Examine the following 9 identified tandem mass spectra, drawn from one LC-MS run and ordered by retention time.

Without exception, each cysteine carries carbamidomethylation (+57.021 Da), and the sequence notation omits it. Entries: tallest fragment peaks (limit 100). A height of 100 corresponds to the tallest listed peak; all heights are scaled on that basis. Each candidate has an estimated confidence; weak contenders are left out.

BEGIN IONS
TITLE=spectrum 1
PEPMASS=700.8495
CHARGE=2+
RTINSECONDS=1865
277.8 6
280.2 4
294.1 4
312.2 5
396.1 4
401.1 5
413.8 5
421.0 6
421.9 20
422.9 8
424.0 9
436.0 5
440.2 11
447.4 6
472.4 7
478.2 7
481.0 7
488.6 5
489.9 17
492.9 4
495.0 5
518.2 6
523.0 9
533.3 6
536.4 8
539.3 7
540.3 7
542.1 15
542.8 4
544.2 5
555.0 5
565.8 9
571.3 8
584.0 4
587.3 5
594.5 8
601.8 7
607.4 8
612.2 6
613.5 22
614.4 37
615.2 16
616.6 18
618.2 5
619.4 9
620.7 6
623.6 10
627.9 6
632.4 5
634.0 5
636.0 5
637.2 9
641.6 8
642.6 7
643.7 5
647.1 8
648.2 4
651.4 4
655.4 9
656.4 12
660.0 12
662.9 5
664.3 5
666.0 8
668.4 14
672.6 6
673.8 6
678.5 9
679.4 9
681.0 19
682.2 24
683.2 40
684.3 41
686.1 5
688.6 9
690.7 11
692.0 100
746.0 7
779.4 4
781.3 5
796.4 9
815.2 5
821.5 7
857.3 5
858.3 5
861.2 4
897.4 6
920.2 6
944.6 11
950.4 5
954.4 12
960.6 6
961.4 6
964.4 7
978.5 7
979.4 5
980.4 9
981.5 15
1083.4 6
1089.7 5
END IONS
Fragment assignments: 312.2 y(2)+ +HR, 440.2 y(3)+ +Q, 539.3 y(4)+ +V, 668.4 y(5)+ +E, 796.4 y(6)+ +Q, 897.4 y(7)+ +T, 954.4 y(8)+ +G, 1083.4 y(9)+ +E, 961.4 b(9)+, 779.4 y(6)-NH3+, 587.3 b(6)-H2O+, 944.6 b(9)-NH3+, 692.0 precursor-H2O++
Assignment: LGFEGTQEVQHR
Chance of being right: 0.99
Theoretical neutral mass: 1399.6844 Da
Precursor mass error: +0.0 ppm
Measured neutral mass: 1399.684 Da

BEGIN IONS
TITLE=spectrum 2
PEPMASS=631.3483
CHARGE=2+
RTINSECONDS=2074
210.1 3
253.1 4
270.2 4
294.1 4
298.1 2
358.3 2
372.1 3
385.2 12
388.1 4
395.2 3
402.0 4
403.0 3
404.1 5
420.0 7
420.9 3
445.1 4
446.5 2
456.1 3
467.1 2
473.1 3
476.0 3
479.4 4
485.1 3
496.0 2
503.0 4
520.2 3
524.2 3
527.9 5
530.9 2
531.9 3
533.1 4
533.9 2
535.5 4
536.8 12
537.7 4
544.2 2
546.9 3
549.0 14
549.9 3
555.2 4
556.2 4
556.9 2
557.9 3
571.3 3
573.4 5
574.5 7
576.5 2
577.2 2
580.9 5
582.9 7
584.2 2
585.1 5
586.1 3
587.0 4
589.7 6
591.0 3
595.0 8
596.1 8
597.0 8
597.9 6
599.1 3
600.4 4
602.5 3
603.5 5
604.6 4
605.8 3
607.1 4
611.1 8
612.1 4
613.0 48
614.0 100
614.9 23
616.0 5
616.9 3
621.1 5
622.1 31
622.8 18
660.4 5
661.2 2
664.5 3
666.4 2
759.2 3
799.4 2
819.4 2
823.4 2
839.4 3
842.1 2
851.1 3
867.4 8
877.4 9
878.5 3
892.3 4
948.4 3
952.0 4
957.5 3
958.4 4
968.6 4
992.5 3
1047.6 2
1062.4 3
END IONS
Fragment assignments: 294.1 y(2)+ +FK, 395.2 y(3)+ +T, 877.4 y(8)+, 992.5 y(9)+ +D, 270.2 b(2)+ +LR, 385.2 b(3)+ +D, 867.4 b(8)+, 968.6 b(9)+ +T, 253.1 b(2)-NH3+, 878.5 y(8)+ iso1
Assignment: LRDPTGQVTFK
Chance of being right: 0.98
Theoretical neutral mass: 1260.6826 Da
Precursor mass error: -0.5 ppm
Measured neutral mass: 1260.682 Da

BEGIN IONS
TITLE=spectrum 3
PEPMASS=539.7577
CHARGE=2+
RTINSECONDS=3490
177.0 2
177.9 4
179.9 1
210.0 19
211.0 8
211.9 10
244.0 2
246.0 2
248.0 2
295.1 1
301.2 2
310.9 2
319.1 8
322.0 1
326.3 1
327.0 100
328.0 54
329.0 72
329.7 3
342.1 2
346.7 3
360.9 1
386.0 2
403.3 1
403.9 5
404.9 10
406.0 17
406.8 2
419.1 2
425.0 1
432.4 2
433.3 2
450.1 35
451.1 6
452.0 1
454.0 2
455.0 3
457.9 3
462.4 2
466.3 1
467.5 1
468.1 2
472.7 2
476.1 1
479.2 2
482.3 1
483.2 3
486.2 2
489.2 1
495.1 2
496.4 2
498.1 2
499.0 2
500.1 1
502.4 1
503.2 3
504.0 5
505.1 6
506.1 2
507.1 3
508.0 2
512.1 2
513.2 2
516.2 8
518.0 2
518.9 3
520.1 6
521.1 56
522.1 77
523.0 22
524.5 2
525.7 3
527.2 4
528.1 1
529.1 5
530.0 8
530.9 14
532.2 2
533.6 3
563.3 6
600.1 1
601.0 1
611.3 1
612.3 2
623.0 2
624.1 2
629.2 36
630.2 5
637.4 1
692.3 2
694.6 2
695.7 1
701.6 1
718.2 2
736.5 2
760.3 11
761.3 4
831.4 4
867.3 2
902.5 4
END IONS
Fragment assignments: 177.0 y(2)+ +SA, 319.1 y(4)+ +AA, 450.1 y(5)+ +M, 563.3 y(6)+ +L, 516.2 b(5)+, 629.2 b(6)+ +L, 760.3 b(7)+ +M, 831.4 b(8)+ +A, 902.5 b(9)+ +A, 301.2 y(4)-H2O+, 530.9 precursor-H2O++, 451.1 y(5)+ iso1, 630.2 b(6)+ iso1, 761.3 b(7)+ iso1
Assignment: ADSELLMAASA
Chance of being right: 0.90
Theoretical neutral mass: 1077.5012 Da
Precursor mass error: -0.4 ppm
Measured neutral mass: 1077.501 Da

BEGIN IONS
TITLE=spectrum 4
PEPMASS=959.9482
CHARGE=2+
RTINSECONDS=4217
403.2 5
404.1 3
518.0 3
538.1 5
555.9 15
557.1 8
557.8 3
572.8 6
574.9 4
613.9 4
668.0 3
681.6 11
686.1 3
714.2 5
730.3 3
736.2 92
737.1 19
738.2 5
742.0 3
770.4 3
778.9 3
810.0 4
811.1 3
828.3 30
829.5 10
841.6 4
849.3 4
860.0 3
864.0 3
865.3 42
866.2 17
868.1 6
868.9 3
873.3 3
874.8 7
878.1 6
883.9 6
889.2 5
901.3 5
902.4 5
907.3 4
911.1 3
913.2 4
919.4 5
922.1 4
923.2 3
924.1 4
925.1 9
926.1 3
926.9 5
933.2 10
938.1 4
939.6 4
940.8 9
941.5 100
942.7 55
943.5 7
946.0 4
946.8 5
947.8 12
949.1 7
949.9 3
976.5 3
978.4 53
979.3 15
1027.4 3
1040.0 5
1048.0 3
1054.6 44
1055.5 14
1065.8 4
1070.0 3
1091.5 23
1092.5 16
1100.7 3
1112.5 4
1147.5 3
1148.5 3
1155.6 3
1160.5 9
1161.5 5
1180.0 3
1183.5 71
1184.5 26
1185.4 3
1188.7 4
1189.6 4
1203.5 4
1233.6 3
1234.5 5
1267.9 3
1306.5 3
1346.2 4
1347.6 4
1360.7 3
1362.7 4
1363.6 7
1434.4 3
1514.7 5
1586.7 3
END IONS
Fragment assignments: 736.2 y(7)+, 865.3 y(8)+ +E, 978.4 y(9)+ +L, 1091.5 y(10)+ +I, 1233.6 y(12)+ +AA, 828.3 b(8)+, 941.5 b(9)+ +I, 1054.6 b(10)+ +L, 1183.5 b(11)+ +E, 1514.7 b(14)+ +PAY, 737.1 y(7)+ iso1, 829.5 b(8)+ iso1, 866.2 y(8)+ iso1, 979.3 y(9)+ iso1, 1055.5 b(10)+ iso1, 1092.5 y(10)+ iso1, 1184.5 b(11)+ iso1
Assignment: EVQEAEAAILEPAYADEA
Chance of being right: 0.90
Theoretical neutral mass: 1917.8844 Da
Precursor mass error: -1.3 ppm
Measured neutral mass: 1917.882 Da

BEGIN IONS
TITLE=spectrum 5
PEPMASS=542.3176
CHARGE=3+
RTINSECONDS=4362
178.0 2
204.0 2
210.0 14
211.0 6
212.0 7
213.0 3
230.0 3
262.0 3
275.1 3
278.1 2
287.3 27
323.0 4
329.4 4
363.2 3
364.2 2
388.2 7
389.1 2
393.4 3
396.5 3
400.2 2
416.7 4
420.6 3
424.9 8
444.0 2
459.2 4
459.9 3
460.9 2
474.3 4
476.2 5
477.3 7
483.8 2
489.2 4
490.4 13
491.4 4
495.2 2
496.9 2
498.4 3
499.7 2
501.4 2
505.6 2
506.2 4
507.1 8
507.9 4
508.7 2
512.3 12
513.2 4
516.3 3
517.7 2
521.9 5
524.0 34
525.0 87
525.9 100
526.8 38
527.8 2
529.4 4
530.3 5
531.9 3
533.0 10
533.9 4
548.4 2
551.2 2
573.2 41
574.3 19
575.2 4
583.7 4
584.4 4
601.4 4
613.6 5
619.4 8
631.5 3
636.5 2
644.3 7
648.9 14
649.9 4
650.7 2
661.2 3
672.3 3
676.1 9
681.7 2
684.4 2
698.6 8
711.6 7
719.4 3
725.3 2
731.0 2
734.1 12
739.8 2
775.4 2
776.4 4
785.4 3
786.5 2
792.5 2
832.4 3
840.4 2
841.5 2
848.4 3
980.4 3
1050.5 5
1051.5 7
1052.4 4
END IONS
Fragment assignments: 388.2 y(4)+, 530.3 y(6)+ +AA, 601.4 y(7)+ +A, 648.9 y(16)++, 698.6 y(17)++ +V, 734.1 y(18)++ +A, 400.2 b(5)+, 840.4 b(11)+, 619.4 b(16)++, 676.1 b(17)++ +L, 512.3 y(6)-H2O+, 389.1 y(4)+ iso1, 513.2 y(6)-H2O+ iso1
Assignment: SAAVAGAVGGVLAAAALAGK
Chance of being right: 0.90
Theoretical neutral mass: 1623.9308 Da
Precursor mass error: +0.1 ppm
Measured neutral mass: 1623.931 Da

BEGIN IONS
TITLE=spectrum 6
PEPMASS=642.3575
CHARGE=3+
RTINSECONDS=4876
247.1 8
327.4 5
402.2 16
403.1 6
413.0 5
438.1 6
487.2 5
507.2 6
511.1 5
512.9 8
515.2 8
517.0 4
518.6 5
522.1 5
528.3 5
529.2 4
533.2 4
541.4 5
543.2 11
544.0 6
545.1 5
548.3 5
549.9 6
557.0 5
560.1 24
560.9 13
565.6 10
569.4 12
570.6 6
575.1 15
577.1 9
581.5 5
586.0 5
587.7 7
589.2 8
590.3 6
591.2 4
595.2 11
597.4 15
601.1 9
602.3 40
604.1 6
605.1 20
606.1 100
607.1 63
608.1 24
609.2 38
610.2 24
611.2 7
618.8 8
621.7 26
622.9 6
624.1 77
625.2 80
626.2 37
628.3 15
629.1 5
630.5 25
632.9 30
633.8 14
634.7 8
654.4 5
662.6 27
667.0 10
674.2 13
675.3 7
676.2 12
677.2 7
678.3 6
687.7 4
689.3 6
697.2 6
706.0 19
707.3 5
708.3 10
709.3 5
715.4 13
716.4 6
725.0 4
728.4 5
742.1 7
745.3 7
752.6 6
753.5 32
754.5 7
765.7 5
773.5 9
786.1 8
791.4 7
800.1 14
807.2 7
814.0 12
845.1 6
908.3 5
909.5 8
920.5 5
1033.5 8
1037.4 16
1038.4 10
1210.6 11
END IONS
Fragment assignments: 402.2 y(4)+, 602.3 y(6)+ +SI, 715.4 y(7)+ +L, 543.2 y(11)++, 601.1 y(12)++ +D, 800.1 y(16)++, 628.3 b(7)+, 1210.6 b(13)+, 606.1 b(13)++, 662.6 b(14)++ +L, 753.5 b(16)-H2O++, 515.2 y(5)+ or b(6)+, 706.0 y(14)++ or b(15)++, 403.1 y(4)+ iso1, 629.1 b(7)+ iso1, 716.4 y(7)+ iso1
Assignment: LGGVTSLPDLADALSIPASK
Chance of being right: 0.90
Theoretical neutral mass: 1924.0517 Da
Precursor mass error: -0.5 ppm
Measured neutral mass: 1924.051 Da

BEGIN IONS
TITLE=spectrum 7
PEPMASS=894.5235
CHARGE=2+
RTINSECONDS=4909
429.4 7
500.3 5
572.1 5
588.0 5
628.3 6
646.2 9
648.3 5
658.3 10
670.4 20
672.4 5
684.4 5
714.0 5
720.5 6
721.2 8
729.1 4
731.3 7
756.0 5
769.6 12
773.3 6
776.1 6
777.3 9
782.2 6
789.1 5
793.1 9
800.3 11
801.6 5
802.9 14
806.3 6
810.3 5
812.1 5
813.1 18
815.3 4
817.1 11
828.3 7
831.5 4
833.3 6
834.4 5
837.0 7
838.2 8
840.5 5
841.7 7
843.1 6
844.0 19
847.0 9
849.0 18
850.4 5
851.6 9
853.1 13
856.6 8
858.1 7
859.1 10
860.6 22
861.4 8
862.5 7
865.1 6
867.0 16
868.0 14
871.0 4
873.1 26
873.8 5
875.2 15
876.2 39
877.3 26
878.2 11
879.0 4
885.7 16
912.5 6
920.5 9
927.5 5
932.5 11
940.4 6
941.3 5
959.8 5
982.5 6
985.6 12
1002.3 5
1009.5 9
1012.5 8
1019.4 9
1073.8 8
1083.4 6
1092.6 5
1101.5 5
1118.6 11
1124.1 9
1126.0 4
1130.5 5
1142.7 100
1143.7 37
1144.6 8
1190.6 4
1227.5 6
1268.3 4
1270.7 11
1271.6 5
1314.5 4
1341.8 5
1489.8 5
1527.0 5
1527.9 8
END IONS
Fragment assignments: 670.4 y(6)+, 769.6 y(7)+ +V, 932.5 y(8)+ +Y, 1142.7 y(10)+ +PI, 1270.7 y(11)+ +Q, 1341.8 y(12)+ +A, 646.2 b(6)+, 856.6 b(8)+ +PI, 1019.4 b(9)+ +Y, 1118.6 b(10)+ +V, 1527.0 b(14)+, 500.3 b(5)-H2O+, 628.3 b(6)-H2O+, 1101.5 b(10)-NH3+, 885.7 precursor-H2O++, 1143.7 y(10)+ iso1, 1271.6 y(11)+ iso1
Assignment: SVLFAQPIYVPVLVSR
Chance of being right: 0.99
Theoretical neutral mass: 1787.0345 Da
Precursor mass error: -1.2 ppm
Measured neutral mass: 1787.032 Da

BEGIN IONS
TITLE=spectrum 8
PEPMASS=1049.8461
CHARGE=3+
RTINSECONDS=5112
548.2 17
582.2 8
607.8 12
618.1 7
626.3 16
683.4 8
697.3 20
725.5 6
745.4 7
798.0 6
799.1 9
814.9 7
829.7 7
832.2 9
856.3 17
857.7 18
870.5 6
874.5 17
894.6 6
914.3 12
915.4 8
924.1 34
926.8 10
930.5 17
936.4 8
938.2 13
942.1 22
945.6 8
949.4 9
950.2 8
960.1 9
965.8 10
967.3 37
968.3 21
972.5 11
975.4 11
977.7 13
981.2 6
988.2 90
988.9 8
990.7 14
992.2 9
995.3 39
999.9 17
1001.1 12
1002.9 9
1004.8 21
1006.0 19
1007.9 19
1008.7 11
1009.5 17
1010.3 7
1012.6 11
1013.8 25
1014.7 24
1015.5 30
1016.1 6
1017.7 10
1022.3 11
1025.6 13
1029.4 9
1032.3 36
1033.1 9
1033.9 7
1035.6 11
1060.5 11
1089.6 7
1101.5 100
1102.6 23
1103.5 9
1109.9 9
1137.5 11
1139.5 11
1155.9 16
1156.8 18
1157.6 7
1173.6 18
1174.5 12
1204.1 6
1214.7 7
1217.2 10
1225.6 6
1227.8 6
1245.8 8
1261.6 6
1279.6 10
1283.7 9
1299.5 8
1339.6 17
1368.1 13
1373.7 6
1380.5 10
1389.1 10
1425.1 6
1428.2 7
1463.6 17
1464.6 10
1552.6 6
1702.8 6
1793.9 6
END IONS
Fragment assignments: 626.3 y(6)+, 697.3 y(7)+ +A, 1101.5 y(10)+ +PFC, 1214.7 y(11)+ +L, 607.8 y(11)++, 988.2 y(17)++, 1368.1 y(24)++, 1060.5 b(10)+, 1173.6 b(11)+ +I, 924.1 b(16)++, 967.3 b(17)++ +S, 1261.6 b(22)++, 1283.7 y(12)-H2O+, 1015.5 b(18)-H2O++, 1217.2 y(21)++ or b(21)-H2O++, 1102.6 y(10)+ iso1, 1174.5 b(11)+ iso1
Assignment: VNSLTSIDTEIPYSYYSLPFCAPPEGVK
Chance of being right: 0.90
Theoretical neutral mass: 3146.5158 Da
Precursor mass error: +0.2 ppm
Measured neutral mass: 3146.516 Da

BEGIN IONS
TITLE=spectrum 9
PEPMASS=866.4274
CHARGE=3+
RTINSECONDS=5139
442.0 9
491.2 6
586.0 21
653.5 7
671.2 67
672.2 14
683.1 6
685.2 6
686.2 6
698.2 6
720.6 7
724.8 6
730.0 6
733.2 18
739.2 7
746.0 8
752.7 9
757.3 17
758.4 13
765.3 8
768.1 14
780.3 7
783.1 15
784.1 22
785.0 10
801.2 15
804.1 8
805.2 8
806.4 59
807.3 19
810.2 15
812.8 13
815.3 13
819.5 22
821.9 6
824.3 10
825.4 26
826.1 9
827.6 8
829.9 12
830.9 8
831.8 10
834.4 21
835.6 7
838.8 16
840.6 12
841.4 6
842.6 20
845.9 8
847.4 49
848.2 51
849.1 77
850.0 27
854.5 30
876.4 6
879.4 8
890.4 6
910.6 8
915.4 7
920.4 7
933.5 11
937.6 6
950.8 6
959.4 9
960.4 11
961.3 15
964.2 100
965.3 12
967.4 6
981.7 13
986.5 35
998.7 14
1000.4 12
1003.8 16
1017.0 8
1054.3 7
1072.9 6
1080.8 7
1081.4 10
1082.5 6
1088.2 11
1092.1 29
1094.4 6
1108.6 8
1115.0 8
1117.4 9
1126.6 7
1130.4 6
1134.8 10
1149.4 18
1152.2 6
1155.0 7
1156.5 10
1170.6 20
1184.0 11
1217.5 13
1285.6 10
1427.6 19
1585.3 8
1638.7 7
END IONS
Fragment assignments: 733.2 y(7)+, 847.4 y(8)+ +N, 960.4 y(9)+ +I, 1170.6 y(11)+ +PL, 586.0 y(11)++, 1285.6 y(12)+ +D, 724.8 y(13)++ +Y, 806.4 y(14)++ +Y, 915.4 y(16)++ +AF, 964.2 y(17)++ +P, 1126.6 y(20)++ +PDL, 1184.0 y(21)++ +D, 671.2 b(6)+, 986.5 b(9)+ +PAF, 1149.4 b(10)+ +Y, 1427.6 b(12)+ +YD, 819.5 b(14)++ +PL, 981.7 b(17)++ +INP, 672.2 b(6)+ iso1
Assignment: TEDPDLPAFYYDPLINPITSTSK
Chance of being right: 0.99
Theoretical neutral mass: 2596.2585 Da
Precursor mass error: +0.7 ppm
Measured neutral mass: 2596.260 Da

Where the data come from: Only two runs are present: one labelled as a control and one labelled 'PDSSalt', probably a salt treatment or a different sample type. The digestion used trypsin. Fragmentation was done with CID. Fragment tolerance: 0.5 m/z.